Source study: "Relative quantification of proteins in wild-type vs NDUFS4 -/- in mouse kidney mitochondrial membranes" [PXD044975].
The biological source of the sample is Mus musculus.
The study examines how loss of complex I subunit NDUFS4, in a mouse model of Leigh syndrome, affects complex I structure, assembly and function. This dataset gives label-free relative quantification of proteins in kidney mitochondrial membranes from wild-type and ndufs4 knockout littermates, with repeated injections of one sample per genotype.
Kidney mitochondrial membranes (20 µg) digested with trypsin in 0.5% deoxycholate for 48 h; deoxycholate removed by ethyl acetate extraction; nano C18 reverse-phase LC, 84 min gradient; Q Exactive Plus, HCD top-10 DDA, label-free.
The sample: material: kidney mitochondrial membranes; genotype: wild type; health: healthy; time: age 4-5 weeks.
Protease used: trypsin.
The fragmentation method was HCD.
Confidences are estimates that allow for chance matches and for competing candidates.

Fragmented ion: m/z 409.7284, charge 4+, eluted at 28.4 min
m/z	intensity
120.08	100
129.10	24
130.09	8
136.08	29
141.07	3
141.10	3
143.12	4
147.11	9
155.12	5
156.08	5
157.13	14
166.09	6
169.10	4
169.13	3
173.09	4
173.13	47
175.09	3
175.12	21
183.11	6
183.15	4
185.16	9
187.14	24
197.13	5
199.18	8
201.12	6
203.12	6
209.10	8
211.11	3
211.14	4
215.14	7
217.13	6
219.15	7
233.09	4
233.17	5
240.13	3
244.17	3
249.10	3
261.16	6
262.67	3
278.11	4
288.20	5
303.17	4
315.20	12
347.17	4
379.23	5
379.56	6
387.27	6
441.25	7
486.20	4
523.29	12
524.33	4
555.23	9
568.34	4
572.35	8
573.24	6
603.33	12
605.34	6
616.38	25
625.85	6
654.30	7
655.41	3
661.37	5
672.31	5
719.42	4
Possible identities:
* NTVADDRVQLHVLR [highly likely, 90%]
Formula: C69H118N24O22 | Precursor error: -0.5 ppm | Backbone bonds with an ion: 7 of 13 | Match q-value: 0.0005 | Species: Mus musculus | Neutral mass: 1634.884 Da
Ion assignments:
- 175.12: y1+
- 288.20: y2+
- 387.27: y3+
- 524.33: y4+
- 262.67: y4++
- 568.34: y9++
- 379.23: y9+++
- 625.85: y10++
- 661.37: y11++
- 441.25: y11+++
- 379.56: y9+++ M+1